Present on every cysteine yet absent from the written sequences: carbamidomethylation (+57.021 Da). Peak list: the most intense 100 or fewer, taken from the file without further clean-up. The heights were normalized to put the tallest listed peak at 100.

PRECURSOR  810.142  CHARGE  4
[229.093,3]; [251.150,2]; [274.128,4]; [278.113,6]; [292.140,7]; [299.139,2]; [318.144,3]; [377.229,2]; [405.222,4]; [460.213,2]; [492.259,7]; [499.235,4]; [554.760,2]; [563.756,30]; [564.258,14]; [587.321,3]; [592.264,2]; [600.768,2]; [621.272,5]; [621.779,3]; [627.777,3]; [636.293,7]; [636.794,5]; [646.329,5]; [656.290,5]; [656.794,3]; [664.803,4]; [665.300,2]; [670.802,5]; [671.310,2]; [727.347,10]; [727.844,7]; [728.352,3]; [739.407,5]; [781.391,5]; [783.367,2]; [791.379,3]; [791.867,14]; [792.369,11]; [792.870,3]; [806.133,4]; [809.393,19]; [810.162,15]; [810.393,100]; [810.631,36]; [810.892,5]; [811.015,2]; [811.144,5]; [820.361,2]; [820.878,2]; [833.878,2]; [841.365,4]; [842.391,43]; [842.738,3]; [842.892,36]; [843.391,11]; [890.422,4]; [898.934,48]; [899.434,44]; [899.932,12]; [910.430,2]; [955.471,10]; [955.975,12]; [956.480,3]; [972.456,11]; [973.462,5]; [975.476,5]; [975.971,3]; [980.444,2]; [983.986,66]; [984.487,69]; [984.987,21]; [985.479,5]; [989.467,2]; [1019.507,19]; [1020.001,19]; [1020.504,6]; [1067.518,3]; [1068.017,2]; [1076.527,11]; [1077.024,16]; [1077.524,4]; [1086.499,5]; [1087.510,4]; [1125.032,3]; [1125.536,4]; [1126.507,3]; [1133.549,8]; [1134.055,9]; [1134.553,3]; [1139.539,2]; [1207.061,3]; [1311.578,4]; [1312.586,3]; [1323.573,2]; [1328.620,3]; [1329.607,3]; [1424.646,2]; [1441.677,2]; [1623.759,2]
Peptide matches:
- GPHISPGYYNNAGLLTELVDERGFCNTSR [0.99]
Theoretical neutral mass: 3236.5309 Da; Explained intensity: 76%; Backbone bonds with an ion: 18 of 28; Neutral mass: 3236.539 Da; Order taken from the database: G1-H3, P6-G7, G23-R29
Peak labels:
229.09 → int. NN
251.15 → int. HI
274.13 → b3-H2O
278.11 → int. YN
292.14 → b3
318.14 → int. PGY
377.23 → a4
405.22 → b4
460.21 → y4-NH3
492.26 → b5
499.24 → y8 2+
563.76 → y9 2+
564.26 → y9 2+ isotope
592.26 → b11-NH3 2+
600.77 → b11 2+
621.27 → y10 2+
621.78 → y10 2+ isotope
627.78 → b12-NH3 2+
636.29 → b12 2+
636.79 → b12 2+ isotope
646.33 → b7
656.29 → b13-NH3 2+
656.79 → b13-NH3 2+ isotope
664.80 → b13 2+
665.30 → b13 2+ isotope
670.80 → y11 2+
727.35 → y12 2+
727.84 → y12 2+ isotope
728.35 → y12 2+ 2nd isotope
791.38 → b8-H2O
791.87 → y13 2+
792.37 → y13 2+ isotope
792.87 → y13 2+ 2nd isotope
833.88 → y14-NH3 2+
841.37 → y7
842.39 → y14 2+
842.89 → y14 2+ isotope
843.39 → y14 2+ 2nd isotope
890.42 → y15-NH3 2+
898.93 → y15 2+
899.43 → y15 2+ isotope
899.93 → y15 2+ 2nd isotope
955.47 → y16 2+
955.98 → y16 2+ isotope
956.48 → y16 2+ 2nd isotope
972.46 → b9
973.46 → b9 isotope
975.48 → y17-NH3 2+
975.97 → y17-NH3 2+ isotope
980.44 → y8-NH3
983.99 → y17 2+
984.49 → y17 2+ isotope
984.99 → y17 2+ 2nd isotope
1019.51 → y18 2+
1020.00 → y18 2+ isotope
1020.50 → y18 2+ 2nd isotope
1067.52 → y19-H2O 2+
1068.02 → y19-H2O 2+ isotope
1076.53 → y19 2+
1077.02 → y19 2+ isotope
1077.52 → y19 2+ 2nd isotope
1086.50 → b10
1087.51 → b10 isotope
1125.03 → y20-NH3 2+
1125.54 → y20-NH3 2+ isotope
1126.51 → y9
1133.55 → y20 2+
1134.06 → y20 2+ isotope
1134.55 → y20 2+ 2nd isotope
1311.58 → b13-NH3
1312.59 → b13-NH3 isotope
1323.57 → y11-NH3
1424.65 → b14-NH3
1441.68 → b14

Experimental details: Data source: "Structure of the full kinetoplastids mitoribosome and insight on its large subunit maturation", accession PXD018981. Species in the dataset: Leishmania tarentolae and Trypanosoma cruzi cruzi. The protease used was trypsin. Which instrument? Q Exactive.